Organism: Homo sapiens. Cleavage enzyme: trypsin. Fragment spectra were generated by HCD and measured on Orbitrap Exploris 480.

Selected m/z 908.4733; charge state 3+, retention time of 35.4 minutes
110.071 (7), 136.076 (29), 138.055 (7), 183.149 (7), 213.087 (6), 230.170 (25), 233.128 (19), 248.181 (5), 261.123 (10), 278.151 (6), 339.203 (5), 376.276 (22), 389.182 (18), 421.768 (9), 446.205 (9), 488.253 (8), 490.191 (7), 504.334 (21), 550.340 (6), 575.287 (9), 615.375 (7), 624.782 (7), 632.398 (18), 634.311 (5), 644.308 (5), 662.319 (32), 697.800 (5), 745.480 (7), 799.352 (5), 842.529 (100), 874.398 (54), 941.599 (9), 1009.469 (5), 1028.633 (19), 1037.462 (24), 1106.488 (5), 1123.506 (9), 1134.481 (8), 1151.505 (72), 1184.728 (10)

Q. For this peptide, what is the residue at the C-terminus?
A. K, lysine.

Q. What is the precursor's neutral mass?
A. The calculation (m/z − 1.00728) × 3 returns 2722.398 Da.

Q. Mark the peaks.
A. 136.076 = Imm-Y, 213.087 = int(PD), 230.170 = tag ion, 233.128 = int(PY-CO), 261.123 = int(PY), 339.203 = int(PLQ), 376.276 = y1, 389.182 = int(PYQ), 421.768 = y5^2, 446.205 = int(PYQG), 488.253 = b2, 490.191 = int(PDYN), 504.334 = y2, 575.287 = b3, 632.398 = y3, 644.308 = b4-H2O, 662.319 = b4, 745.480 = y4, 842.529 = y5, 874.398 = b6, 941.599 = y6, 1009.469 = a7, 1028.633 = y7, 1037.462 = b7, 1123.506 = a8, 1134.481 = b8-NH3, 1151.505 = b8, 1184.728 = y9

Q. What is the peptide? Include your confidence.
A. [TMT6plex]-EESSPDYNPYQGVSVPLQQK[TMT6plex]
P(correct): 0.99

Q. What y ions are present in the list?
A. y1, y2, y3, y4, y5, y6, y7 and y9.